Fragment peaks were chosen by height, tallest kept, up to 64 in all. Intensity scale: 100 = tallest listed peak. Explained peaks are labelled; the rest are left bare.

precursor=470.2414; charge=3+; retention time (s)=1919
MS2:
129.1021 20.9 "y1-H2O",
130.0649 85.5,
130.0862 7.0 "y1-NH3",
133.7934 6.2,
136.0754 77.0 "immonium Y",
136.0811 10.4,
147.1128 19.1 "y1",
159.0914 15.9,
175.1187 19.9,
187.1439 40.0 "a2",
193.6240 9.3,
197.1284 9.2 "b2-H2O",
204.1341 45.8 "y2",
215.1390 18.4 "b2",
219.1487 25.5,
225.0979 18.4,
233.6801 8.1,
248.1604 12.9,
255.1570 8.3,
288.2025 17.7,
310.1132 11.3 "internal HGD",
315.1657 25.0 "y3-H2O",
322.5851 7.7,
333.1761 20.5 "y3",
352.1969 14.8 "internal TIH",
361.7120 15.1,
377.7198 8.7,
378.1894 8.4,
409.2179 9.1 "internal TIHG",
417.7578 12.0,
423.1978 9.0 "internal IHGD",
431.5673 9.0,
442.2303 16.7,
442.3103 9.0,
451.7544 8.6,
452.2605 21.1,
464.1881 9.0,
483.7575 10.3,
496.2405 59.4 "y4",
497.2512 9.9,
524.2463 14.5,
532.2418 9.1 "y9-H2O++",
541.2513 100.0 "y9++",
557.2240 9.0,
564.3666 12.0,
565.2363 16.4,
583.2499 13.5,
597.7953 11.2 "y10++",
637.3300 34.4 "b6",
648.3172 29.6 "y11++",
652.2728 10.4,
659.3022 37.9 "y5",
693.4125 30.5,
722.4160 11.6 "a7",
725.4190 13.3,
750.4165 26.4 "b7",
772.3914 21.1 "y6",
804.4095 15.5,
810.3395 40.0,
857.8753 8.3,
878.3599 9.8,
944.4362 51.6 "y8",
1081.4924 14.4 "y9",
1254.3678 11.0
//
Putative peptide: LTIHGDLYYEGK
Posterior probability: 0.99
Formula: C65H97N15O20 | Mass error: -0.8 ppm | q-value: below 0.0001 | Organism: Homo sapiens | Residues whose order the peaks leave open: G5-D6

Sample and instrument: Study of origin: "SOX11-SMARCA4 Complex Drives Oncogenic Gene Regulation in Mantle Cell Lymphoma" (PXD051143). Sample from Homo sapiens. Peptides were generated by digestion with trypsin. For these measurements the instrument was Orbitrap Fusion Lumos and fragmentation was done by HCD.